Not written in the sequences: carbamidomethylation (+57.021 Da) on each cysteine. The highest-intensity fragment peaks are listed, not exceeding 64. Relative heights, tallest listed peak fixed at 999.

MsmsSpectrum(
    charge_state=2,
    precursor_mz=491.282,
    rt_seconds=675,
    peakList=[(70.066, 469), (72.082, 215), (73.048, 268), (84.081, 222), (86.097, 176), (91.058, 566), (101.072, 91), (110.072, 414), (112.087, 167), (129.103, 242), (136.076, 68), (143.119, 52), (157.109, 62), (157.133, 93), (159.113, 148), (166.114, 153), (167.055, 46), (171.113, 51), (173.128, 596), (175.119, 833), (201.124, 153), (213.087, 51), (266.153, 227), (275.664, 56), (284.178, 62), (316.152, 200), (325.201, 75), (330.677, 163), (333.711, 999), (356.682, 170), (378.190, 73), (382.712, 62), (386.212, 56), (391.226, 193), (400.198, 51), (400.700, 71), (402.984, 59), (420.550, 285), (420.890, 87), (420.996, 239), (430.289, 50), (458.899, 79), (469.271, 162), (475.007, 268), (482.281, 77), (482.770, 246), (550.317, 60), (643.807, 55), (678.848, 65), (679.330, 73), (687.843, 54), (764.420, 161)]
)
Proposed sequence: TVDVHVRR [0.95]
Mods: none
Formula: C41H72N16O12
Protein: Transcriptional regulatory protein glnR (FRAAL0936, Q0RS63)
Position in protein: 185-192
Neutral mass: 980.549 Da
Stretches of unproven order: T1-V2, V6-R7
What each peak is: {"immonium V": 72.082, "immonium H": 110.072, "immonium R-NH3": 112.087, "y1-H2O": 157.109, "a2": 173.128, "y1": 175.119, "b2": 201.124, "y4-NH3^2": 275.664, "y4^2": 284.178, "b3": 316.152, "y5-NH3^2": 325.201, "y5^2": 333.711, "y6-NH3^2": 382.712, "y6^2": 391.226, "y3": 430.289, "prec-H2O^2": 482.281, "prec-NH3^2": 482.770, "y4-NH3": 550.317, "y6-NH3": 764.420}

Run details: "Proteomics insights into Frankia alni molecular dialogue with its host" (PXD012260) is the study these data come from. The sample is from Frankia alni ACN14a. Sample details: strain: ACN14a. Protein cleavage by trypsin. Run on Q Exactive.